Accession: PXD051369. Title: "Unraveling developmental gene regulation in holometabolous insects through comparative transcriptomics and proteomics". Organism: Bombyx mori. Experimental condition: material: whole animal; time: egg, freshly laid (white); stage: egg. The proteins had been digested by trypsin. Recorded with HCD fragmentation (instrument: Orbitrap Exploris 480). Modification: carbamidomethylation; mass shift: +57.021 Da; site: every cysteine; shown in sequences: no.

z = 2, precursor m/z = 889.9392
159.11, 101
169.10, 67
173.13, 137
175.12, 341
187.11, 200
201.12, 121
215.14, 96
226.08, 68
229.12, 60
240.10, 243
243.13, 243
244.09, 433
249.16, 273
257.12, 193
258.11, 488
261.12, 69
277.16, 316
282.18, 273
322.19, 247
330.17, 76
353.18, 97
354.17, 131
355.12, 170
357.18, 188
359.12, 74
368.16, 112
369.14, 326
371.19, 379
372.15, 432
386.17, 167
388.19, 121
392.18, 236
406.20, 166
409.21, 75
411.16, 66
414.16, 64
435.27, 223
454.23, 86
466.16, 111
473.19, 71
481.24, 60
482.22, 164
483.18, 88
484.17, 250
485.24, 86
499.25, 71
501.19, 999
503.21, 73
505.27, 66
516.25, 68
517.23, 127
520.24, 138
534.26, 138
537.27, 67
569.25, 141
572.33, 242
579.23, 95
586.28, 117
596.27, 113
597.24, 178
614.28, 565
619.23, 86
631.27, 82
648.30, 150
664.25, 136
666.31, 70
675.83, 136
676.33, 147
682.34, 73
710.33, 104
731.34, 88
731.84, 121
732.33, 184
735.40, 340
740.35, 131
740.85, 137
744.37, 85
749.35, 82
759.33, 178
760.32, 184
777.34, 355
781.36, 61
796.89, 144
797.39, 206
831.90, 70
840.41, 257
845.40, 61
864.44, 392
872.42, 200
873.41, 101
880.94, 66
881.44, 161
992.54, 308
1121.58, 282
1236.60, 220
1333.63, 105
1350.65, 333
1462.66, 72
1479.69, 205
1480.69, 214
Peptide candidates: {"VSLENDEKEYHLFR": "near certain"}
Chemical formula: C79H119N21O26
Theoretical neutral mass: 1777.8635 Da
Matched intensity: 34%
Precursor neutral mass: 1777.864 Da
Order not fixed by the main ion series: none
Annotation: a2+ = 159.11, b2-H2O+ = 169.10, y1+ = 175.12, b2+ = 187.11, b3-H2O+ = 282.18, y2+ = 322.19, internal-SLE = 330.17, internal-LEN = 357.18, internal-END = 359.12, y3+ = 435.27, y4+ = 572.33, y10++ = 675.83, y10++ iso1 = 676.33, y11-H2O++ = 731.34, y11-H2O++ iso1 = 731.84, y5+ = 735.40, y11++ = 740.35, y11++ iso1 = 740.85, y12++ = 796.89, y12++ iso1 = 797.39, y13-NH3++ = 831.90, y13++ = 840.41, y6+ = 864.44, precursor-H2O++ = 880.94, y7+ = 992.54, y8+ = 1121.58, y9+ = 1236.60, y10-NH3+ = 1333.63, y10+ = 1350.65, y11-NH3+ = 1462.66, y11+ = 1479.69, y11+ iso1 = 1480.69